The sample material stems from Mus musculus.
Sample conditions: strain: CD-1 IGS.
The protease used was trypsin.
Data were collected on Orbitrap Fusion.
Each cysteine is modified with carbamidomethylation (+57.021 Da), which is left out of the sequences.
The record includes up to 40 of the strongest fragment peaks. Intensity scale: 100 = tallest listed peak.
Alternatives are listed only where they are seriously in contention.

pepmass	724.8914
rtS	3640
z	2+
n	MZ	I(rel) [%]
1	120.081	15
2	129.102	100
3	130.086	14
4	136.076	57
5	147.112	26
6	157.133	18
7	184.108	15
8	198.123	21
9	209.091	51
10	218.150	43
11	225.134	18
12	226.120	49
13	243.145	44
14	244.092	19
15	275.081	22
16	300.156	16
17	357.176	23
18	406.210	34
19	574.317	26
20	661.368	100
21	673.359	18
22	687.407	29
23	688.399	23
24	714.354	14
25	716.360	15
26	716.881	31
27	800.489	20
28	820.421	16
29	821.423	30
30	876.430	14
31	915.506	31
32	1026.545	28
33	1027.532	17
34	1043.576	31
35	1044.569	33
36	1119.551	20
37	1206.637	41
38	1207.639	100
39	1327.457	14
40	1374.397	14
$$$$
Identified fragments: 147.112 = y1 +K; 218.150 = y2 +A; 574.317 = y5 +NEI; 687.407 = y6 +L; 800.489 = y7 +I; 915.506 = y8 +D; 1043.576 = y9 +Q; 1206.637 = y10 +Y; 243.145 = b2 +NK; 406.210 = b3 +Y; 129.102 = y1-H2O; 130.086 = y1-NH3; 1026.545 = y9-NH3; 225.134 = b2-H2O; 226.120 = b2-NH3; 357.176 = internal QDI; 136.076 = imm. Y
Best hit: NKYQDILNEIAK
Conf.: secure
Chemical formula: C64H105N17O21
Precursor mass error: +0.8 ppm
Explained intensity: 49%
Cleavages seen: 8 of 11
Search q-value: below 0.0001
Protein's organism: Mus musculus